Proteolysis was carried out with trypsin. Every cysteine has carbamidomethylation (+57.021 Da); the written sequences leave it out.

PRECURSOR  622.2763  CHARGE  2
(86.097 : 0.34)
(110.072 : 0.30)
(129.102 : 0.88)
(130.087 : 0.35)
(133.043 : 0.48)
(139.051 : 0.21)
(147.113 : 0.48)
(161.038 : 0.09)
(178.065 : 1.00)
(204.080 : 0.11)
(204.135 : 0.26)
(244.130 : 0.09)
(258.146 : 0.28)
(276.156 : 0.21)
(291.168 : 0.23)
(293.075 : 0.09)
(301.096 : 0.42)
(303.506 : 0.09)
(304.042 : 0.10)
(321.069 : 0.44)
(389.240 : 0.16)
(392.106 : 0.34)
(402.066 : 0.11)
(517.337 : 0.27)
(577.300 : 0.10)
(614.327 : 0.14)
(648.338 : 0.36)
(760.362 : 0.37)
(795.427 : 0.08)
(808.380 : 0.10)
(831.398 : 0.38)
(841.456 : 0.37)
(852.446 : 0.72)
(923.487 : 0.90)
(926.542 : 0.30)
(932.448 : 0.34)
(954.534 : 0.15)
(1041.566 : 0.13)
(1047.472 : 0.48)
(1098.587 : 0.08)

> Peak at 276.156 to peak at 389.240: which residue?
For a gap of 113.084, the match is leucine or isoleucine (L/I), with residue mass 113.084.

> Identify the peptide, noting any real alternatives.
1. CCAGYDKIEK, probability 99%

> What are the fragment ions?
86.097 -> imm(L/I) | 129.102 -> y1-H2O | 130.087 -> y1-NH3 | 133.043 -> a1 | 147.113 -> y1 | 244.130 -> internal-DK | 258.146 -> y2-H2O | 276.156 -> y2 | 293.075 -> a2 | 321.069 -> b2 | 389.240 -> y3 | 392.106 -> b3 | 517.337 -> y4 | 795.427 -> y6 | 852.446 -> y7 | 923.487 -> y8
Likely interfering peptide: RKEAEIGGLSGK (2+), giving 204.135 -> y2 | 291.168 -> y3 | 614.327 -> b5 | 841.456 -> b8 | 954.534 -> b9 | 1041.566 -> b10 | 1098.587 -> b11